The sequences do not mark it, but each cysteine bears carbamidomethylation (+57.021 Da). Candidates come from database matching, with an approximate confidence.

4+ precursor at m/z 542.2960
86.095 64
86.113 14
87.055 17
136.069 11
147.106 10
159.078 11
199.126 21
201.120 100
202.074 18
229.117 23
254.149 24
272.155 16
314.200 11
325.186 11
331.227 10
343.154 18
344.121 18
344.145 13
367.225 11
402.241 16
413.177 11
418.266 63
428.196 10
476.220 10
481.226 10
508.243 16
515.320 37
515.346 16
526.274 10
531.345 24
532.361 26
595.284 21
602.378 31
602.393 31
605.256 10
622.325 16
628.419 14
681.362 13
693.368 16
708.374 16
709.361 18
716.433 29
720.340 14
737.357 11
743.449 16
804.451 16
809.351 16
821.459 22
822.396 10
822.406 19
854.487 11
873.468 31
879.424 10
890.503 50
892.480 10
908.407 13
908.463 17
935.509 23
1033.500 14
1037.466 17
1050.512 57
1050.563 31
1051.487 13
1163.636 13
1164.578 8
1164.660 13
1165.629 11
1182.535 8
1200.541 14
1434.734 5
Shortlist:
1. DLNLSGHIAEILSSNAISALK - 0.99
Mods: none; Elemental formula: C94H160N26O32; Bond coverage: 12 of 20; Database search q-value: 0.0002; Organism: Helicobacter pylori; Precursor neutral mass: 2165.155 Da; Residues the ladder does not order: D1-L2, L4-H7, I8-E10, A19-K21
Assignments: [(331.227, "y3"), (418.266, "y4"), (531.345, "y5"), (602.393, "y6"), (716.433, "y7"), (402.241, "y8(2+)"), (890.503, "y9"), (229.117, "b2"), (343.154, "b3"), (737.357, "b7"), (1050.512, "b10"), (1163.636, "b11"), (314.200, "y3-NH3"), (873.468, "y9-NH3"), (720.340, "b7-NH3"), (1033.500, "b10-NH3"), (201.120, "a2"), (709.361, "a7"), (159.078, "internal SA"), (254.149, "internal AIS-H2O"), (272.155, "internal AIS"), (86.095, "immonium L/I"), (87.055, "immonium N")]

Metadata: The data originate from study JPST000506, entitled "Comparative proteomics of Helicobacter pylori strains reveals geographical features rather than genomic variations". Experimental condition: organism: Helicobacter pylori. Digestion protease: trypsin.